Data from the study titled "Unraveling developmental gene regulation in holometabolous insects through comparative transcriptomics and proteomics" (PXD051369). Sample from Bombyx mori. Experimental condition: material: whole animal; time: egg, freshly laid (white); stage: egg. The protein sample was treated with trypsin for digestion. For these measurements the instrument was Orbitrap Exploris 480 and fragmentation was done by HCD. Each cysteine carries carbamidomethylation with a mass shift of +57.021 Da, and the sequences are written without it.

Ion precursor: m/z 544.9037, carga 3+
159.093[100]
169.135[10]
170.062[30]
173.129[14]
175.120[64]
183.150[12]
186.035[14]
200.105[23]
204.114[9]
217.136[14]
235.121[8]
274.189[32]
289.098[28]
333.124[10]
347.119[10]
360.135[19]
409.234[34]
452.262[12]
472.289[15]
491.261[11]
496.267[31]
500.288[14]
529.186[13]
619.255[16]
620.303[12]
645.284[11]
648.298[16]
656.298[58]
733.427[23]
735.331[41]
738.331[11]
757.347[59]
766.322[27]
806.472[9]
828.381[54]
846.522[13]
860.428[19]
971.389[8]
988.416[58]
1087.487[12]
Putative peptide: WCGAAVCATCSPHR (prob. 99%)
Chemical formula: C66H101N23O20S3
Matched intensity: 60%
Backbone bonds with an ion: 9 of 13
Organism: Bombyx mori
Neutral mass: 1631.689 Da
Explained peaks: 175.120 y(1), 409.234 y(3), 496.267 y(4), 656.298 y(5), 757.347 y(6), 828.381 y(7), 988.416 y(8), 1087.487 y(9), 347.119 b(2), 645.284 b(6), 971.389 y(8)-NH3, 200.105 int(GAA), 235.121 int(PH), 289.098 int(CGA), 333.124 int(CAT), 360.135 int(CGAA), 159.093 imm. W